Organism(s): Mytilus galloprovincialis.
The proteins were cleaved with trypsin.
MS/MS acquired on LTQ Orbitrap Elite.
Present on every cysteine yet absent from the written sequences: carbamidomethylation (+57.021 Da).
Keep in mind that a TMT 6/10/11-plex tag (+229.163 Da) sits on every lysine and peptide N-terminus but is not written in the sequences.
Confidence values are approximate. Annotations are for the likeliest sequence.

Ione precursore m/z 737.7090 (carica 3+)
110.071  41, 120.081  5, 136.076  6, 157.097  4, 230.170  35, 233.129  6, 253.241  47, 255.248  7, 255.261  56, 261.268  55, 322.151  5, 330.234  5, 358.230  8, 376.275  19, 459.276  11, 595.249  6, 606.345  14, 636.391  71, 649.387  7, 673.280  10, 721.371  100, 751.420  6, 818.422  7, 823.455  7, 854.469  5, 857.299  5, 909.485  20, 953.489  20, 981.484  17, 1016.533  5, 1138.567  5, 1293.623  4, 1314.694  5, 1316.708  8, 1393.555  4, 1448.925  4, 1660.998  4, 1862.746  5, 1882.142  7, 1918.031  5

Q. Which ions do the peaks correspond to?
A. 110.07 is immonium H | 120.08 is immonium F | 136.08 is immonium Y | 230.17 is cleaved tag | 322.15 is internal PSH | 330.23 is a(2) | 358.23 is b(2) | 376.28 is y(1) | 459.28 is b(3) | 595.25 is internal PSHSAD | 606.35 is b(4) | 636.39 is y(3) | 721.37 is b(5) | 751.42 is y(4) | 818.42 is b(6) | 909.49 is y(6) | 953.49 is a(7) | 981.48 is b(7)

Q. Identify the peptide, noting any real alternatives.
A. {"AGTFDPYPSHSADPYK": 0.99}

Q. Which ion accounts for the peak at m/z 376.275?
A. m/z 376.275, ion y(1), the last residue (K), charge 1+.

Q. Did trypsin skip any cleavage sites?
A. Count: 0.